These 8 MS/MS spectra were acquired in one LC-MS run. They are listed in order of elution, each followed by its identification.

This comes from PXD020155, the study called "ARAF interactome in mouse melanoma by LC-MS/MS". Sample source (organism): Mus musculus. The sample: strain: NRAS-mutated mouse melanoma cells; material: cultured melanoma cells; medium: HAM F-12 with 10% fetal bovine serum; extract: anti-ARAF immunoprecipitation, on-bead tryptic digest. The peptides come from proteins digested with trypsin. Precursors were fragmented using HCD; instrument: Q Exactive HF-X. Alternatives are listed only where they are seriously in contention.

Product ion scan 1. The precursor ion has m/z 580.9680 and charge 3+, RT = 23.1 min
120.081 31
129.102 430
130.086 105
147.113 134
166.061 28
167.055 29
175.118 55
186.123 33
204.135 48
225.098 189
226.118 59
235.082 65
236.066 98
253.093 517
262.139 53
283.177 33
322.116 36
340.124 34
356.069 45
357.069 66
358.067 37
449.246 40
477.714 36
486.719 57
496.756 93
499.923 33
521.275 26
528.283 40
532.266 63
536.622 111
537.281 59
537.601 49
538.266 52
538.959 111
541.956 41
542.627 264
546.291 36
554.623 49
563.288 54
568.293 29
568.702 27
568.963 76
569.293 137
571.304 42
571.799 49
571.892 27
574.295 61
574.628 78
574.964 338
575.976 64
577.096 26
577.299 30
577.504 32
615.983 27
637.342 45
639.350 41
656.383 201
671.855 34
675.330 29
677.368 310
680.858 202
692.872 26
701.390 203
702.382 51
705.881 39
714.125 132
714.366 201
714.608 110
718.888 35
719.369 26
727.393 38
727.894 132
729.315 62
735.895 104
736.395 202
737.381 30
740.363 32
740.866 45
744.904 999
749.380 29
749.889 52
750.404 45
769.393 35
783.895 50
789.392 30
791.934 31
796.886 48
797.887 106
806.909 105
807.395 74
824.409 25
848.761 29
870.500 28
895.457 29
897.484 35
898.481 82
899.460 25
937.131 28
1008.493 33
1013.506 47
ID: DHSGFRGNTIPRGAAGK (confidence 0.90)
Modified residues: none
Monoisotopic mass: 1739.8816 Da
Intensity explained: 49%
Taxon: Mus musculus
Measured neutral mass: 1739.882 Da
Peak annotations: 147.113 -> y1, 204.135 -> y2, 656.383 -> y7, 701.390 -> y14^2, 744.904 -> y15^2, 542.627 -> y16^3, 253.093 -> b2, 340.124 -> b3, 486.719 -> b9^2, 769.393 -> b15^2, 797.887 -> b16^2, 129.102 -> y1-H2O, 130.086 -> y1-NH3, 186.123 -> y2-H2O, 639.350 -> y7-NH3, 692.872 -> y14-NH3^2, 735.895 -> y15-H2O^2, 736.395 -> y15-NH3^2, 235.082 -> b2-H2O, 322.116 -> b3-H2O, 477.714 -> b9-H2O^2, 789.392 -> b16-NH3^2, 225.098 -> a2, 574.964 -> precursor-H2O^3, 120.081 -> immonium F

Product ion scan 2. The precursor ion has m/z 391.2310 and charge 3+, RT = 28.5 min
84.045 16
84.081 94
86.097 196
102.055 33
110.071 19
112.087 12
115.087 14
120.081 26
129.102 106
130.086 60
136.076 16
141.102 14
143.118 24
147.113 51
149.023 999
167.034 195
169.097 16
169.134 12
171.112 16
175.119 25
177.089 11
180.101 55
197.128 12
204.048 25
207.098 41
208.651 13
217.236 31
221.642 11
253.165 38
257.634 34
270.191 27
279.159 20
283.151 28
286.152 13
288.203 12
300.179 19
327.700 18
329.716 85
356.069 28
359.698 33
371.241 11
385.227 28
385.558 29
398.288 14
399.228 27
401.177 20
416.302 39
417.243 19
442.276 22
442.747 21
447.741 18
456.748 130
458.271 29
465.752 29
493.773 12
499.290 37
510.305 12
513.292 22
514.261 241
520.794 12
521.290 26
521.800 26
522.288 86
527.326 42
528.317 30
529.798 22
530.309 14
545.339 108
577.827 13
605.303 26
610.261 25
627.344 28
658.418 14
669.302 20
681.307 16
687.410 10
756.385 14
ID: LREDLERLK (confidence 0.99)
Modified residues: none
Monoisotopic mass: 1170.6721 Da
Intensity explained: 44%
Measured neutral mass: 1170.671 Da
Peak annotations: 147.113 -> y1, 416.302 -> y3, 208.651 -> y3^2, 545.339 -> y4, 658.418 -> y5, 329.716 -> y5^2, 529.798 -> y8^2, 270.191 -> b2, 399.228 -> b3, 514.261 -> b4, 257.634 -> b4^2, 627.344 -> b5, 756.385 -> b6, 456.748 -> b7^2, 513.292 -> b8^2, 129.102 -> y1-H2O, 130.086 -> y1-NH3, 398.288 -> y3-H2O, 527.326 -> y4-H2O, 528.317 -> y4-NH3, 442.747 -> y7-H2O^2, 520.794 -> y8-H2O^2, 521.290 -> y8-NH3^2, 253.165 -> b2-NH3, 447.741 -> b7-H2O^2, 371.241 -> a3, 385.227 -> precursor-H2O^3, 385.558 -> precursor-NH3^3, 401.177 -> RED internal, 84.045 -> immonium E-H2O, 84.081 -> immonium K-NH3, 86.097 -> immonium L/I, 102.055 -> immonium E, 112.087 -> immonium R-NH3

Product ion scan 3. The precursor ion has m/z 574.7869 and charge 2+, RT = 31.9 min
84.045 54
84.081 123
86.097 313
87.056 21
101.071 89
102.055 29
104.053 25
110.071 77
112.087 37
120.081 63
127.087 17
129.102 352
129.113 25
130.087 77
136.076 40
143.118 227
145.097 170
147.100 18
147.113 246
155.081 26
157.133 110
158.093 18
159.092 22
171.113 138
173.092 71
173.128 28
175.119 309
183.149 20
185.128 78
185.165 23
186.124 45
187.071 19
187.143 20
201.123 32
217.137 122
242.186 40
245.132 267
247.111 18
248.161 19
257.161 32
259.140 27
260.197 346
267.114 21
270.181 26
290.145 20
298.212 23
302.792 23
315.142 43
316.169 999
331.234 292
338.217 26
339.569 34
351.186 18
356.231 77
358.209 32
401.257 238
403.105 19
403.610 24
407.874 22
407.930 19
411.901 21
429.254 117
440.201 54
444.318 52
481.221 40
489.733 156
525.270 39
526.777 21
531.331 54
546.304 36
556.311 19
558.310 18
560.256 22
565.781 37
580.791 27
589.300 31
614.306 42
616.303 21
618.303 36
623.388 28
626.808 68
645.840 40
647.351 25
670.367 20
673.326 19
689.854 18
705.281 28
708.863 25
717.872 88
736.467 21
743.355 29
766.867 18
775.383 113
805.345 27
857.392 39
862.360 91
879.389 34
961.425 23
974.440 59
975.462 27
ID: GIVGGGMMRDR (confidence 0.90)
Modified residues: none
Monoisotopic mass: 1147.5590 Da
Intensity explained: 22%
Taxon: Mus musculus
Measured neutral mass: 1147.559 Da
Peak annotations: 175.119 -> y1, 290.145 -> y2, 879.389 -> y8, 440.201 -> y8^2, 489.733 -> y9^2, 171.113 -> b2, 270.181 -> b3, 158.093 -> y1-NH3, 560.256 -> y4-NH3, 805.345 -> y7-NH3, 862.360 -> y8-NH3, 961.425 -> y9-NH3, 481.221 -> y9-NH3^2, 143.118 -> a2, 242.186 -> a3, 565.781 -> precursor-H2O^2, 86.097 -> immonium L/I, 104.053 -> immonium M, 112.087 -> immonium R-NH3, 129.113 -> immonium R

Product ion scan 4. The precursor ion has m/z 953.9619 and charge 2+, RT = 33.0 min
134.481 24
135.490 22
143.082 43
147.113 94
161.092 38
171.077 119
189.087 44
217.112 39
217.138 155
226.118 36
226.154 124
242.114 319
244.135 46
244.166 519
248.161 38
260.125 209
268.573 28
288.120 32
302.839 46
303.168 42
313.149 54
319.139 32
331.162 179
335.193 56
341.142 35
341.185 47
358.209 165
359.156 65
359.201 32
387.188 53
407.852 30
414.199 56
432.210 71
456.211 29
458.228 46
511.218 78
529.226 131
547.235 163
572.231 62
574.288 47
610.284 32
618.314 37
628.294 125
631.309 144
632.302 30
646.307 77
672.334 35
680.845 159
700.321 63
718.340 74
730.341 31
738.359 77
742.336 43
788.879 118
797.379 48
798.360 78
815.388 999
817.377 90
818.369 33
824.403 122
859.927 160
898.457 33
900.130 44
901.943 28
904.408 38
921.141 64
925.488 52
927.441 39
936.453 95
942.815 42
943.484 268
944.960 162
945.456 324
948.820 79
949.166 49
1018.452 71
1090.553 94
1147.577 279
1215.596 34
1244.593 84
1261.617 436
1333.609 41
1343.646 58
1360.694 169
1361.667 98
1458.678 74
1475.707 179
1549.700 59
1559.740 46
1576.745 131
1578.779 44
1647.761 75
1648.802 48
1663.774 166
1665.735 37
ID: STAATDVNGFKPSGSENPK (confidence 0.99)
Modified residues: none
Monoisotopic mass: 1905.9068 Da
Intensity explained: 81%
Taxon: Mus musculus
Measured neutral mass: 1905.909 Da
Peak annotations: 147.113 -> y1, 244.166 -> y2, 358.209 -> y3, 574.288 -> y5, 631.309 -> y6, 718.340 -> y7, 815.388 -> y8, 943.484 -> y9, 1090.553 -> y10, 1147.577 -> y11, 1261.617 -> y12, 1360.694 -> y13, 680.845 -> y13^2, 1475.707 -> y14, 738.359 -> y14^2, 1576.745 -> y15, 788.879 -> y15^2, 824.403 -> y16^2, 859.927 -> y17^2, 189.087 -> b2, 260.125 -> b3, 331.162 -> b4, 432.210 -> b5, 547.235 -> b6, 646.307 -> b7, 817.377 -> b9, 1549.700 -> b16, 1663.774 -> b17, 226.154 -> y2-H2O, 341.185 -> y3-NH3, 700.321 -> y7-H2O, 797.379 -> y8-H2O, 798.360 -> y8-NH3, 925.488 -> y9-H2O, 1244.593 -> y12-NH3, 1343.646 -> y13-NH3, 672.334 -> y13-NH3^2, 1458.678 -> y14-NH3, 1559.740 -> y15-NH3, 901.943 -> y18-NH3^2, 171.077 -> b2-H2O, 242.114 -> b3-H2O, 313.149 -> b4-H2O, 414.199 -> b5-H2O, 529.226 -> b6-H2O, 628.294 -> b7-H2O, 742.336 -> b8-H2O, 161.092 -> a2, 303.168 -> a4, 618.314 -> a7, 944.960 -> precursor-H2O^2, 945.456 -> precursor-NH3^2, 143.082 -> AA internal, 288.120 -> ATD internal, 319.139 -> NGF internal, 359.156 -> AATD internal, 387.188 -> ATDV internal, 572.231 -> PSGSEN internal

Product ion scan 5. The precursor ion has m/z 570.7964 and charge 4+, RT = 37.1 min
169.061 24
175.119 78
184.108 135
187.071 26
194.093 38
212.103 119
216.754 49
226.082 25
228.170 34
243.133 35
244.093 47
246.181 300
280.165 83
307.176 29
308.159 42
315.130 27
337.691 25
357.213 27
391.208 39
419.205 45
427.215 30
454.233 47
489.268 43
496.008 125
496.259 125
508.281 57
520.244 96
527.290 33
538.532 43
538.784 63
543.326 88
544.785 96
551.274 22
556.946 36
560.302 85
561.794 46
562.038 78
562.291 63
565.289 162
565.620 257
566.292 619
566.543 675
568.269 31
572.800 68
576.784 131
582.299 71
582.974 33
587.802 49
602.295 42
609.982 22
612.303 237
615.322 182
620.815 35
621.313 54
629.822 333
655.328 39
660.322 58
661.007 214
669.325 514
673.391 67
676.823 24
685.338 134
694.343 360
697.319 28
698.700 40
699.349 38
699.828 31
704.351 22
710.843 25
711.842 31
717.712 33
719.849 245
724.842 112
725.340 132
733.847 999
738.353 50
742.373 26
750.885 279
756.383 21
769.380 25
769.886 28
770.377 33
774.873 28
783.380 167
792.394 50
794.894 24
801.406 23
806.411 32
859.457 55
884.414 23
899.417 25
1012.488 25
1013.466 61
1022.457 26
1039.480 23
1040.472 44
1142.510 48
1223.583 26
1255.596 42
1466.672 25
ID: EGIHVRLSGQDVERGTFSHR (confidence 0.99)
Modified residues: none
Monoisotopic mass: 2279.1519 Da
Intensity explained: 27%
Measured neutral mass: 2279.156 Da
Peak annotations: 175.119 -> y1, 704.351 -> y6, 544.785 -> y9^2, 602.295 -> y10^2, 738.353 -> y13^2, 794.894 -> y14^2, 582.299 -> y15^3, 615.322 -> y16^3, 661.007 -> y17^3, 496.008 -> y17^4, 698.700 -> y18^3, 717.712 -> y19^3, 538.532 -> y19^4, 187.071 -> b2, 169.061 -> b2-H2O, 419.205 -> b4-H2O, 337.691 -> b6-H2O^2, 587.802 -> b11-H2O^2, 566.292 -> precursor-H2O^4, 566.543 -> precursor-NH3^4, 496.259 -> y17^4 13C, 538.784 -> y19^4 13C

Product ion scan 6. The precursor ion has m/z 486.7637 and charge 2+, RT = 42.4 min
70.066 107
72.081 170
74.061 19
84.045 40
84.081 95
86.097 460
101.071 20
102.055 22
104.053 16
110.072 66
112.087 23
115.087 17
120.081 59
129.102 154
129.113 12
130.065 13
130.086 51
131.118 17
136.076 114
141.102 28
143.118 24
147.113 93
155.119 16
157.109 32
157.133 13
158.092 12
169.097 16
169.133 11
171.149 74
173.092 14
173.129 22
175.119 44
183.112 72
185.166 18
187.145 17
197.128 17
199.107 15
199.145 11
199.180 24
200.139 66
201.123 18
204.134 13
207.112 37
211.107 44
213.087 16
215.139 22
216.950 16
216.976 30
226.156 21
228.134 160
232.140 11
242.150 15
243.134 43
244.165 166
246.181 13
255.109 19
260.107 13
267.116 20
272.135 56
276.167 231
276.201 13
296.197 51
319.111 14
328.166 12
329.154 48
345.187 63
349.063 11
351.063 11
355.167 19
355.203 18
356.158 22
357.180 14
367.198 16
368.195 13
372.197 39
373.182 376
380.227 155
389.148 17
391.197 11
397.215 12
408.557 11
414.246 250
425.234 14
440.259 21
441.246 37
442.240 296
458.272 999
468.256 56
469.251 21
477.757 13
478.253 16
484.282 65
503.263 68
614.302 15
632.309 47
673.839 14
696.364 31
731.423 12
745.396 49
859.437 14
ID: LNIEMQPK (confidence 0.99)
Modified residues: none
Monoisotopic mass: 971.5110 Da
Intensity explained: 29%
Taxon: Mus musculus
Measured neutral mass: 971.513 Da
Peak annotations: 147.113 -> y1, 244.165 -> y2, 503.263 -> y4, 632.309 -> y5, 745.396 -> y6, 859.437 -> y7, 228.134 -> b2, 129.102 -> y1-H2O, 130.086 -> y1-NH3, 226.156 -> y2-H2O, 614.302 -> y5-H2O, 211.107 -> b2-NH3, 200.139 -> a2, 477.757 -> precursor-H2O^2, 478.253 -> precursor-NH3^2, 389.148 -> EMQ internal, 70.066 -> immonium P, 84.045 -> immonium E-H2O, 84.081 -> immonium K-NH3, 86.097 -> immonium L/I, 101.071 -> immonium Q, 102.055 -> immonium E, 104.053 -> immonium M

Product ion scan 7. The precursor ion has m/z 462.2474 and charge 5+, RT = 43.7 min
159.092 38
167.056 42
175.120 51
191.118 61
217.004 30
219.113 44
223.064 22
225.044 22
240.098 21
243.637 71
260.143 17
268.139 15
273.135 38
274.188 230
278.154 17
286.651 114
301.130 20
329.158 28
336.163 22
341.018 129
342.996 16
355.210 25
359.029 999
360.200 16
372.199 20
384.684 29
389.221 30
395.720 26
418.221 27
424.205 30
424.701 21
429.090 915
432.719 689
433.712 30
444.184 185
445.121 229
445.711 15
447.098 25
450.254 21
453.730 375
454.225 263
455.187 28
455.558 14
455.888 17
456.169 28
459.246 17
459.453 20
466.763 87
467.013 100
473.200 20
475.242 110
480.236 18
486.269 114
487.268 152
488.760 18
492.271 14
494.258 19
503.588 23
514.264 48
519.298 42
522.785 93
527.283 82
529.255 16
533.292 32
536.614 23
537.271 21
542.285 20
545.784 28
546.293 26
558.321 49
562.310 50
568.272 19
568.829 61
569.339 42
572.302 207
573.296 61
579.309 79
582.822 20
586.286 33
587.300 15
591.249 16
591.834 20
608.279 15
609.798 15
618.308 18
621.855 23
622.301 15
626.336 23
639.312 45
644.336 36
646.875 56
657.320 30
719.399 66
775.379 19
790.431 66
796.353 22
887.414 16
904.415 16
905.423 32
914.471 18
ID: RGDDARPGPWRPFVKPGGWR (confidence 0.90)
Modified residues: none
Monoisotopic mass: 2306.1933 Da
Intensity explained: 13%
Taxon: Mus musculus
Measured neutral mass: 2306.201 Da
Peak annotations: 175.120 -> y1, 418.221 -> y3, 475.242 -> y4, 572.302 -> y5, 286.651 -> y5^2, 546.293 -> y14^3, 329.158 -> b3, 444.184 -> b4, 336.163 -> b6^2, 503.588 -> b13^3, 536.614 -> b14^3, 579.309 -> b15^3, 591.834 -> y10-NH3^2, 905.423 -> b9-NH3, 159.092 -> immonium W
Likely co-fragmented peptide: QQTDIAVNWAGGLHHAK [z=4] - 355.210 -> y3, 473.200 -> b4, 492.271 -> y4, 586.286 -> b5, 657.320 -> b6, 719.399 -> y7, 790.431 -> y8

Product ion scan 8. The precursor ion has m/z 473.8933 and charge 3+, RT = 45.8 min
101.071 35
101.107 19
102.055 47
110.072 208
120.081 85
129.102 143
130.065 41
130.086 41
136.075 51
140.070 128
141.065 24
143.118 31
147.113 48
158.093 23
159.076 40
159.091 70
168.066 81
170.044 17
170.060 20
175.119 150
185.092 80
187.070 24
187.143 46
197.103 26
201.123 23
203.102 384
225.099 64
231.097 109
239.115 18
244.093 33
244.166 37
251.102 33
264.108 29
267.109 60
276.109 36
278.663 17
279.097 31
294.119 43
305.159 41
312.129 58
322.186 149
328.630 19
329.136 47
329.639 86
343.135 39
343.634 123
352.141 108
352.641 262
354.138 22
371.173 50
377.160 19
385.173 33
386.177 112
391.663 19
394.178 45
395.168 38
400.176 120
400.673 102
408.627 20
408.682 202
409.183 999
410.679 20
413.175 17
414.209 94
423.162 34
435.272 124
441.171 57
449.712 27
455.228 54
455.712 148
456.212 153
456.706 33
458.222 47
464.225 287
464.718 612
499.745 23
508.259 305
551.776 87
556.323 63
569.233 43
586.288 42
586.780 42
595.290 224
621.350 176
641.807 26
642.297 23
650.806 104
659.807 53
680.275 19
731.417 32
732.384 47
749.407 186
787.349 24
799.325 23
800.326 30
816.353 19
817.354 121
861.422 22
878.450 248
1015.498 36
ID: TESSHEQWLFR (confidence 0.99)
Modified residues: none
Monoisotopic mass: 1418.6579 Da
Intensity explained: 37%
Taxon: Mus musculus
Measured neutral mass: 1418.658 Da
Peak annotations: 175.119 -> y1, 322.186 -> y2, 435.272 -> y3, 621.350 -> y4, 749.407 -> y5, 878.450 -> y6, 508.259 -> y7^2, 551.776 -> y8^2, 595.290 -> y9^2, 659.807 -> y10^2, 231.097 -> b2, 799.325 -> b7, 158.093 -> y1-NH3, 305.159 -> y2-NH3, 732.384 -> y5-NH3, 861.422 -> y6-NH3, 499.745 -> y7-NH3^2, 586.288 -> y9-H2O^2, 586.780 -> y9-NH3^2, 650.806 -> y10-H2O^2, 203.102 -> a2, 294.119 -> SSH-H2O internal, 312.129 -> SSH internal, 354.138 -> SHE internal, 395.168 -> HEQ internal, 441.171 -> ESSH internal, 101.071 -> immonium Q, 102.055 -> immonium E, 110.072 -> immonium H, 120.081 -> immonium F, 159.091 -> immonium W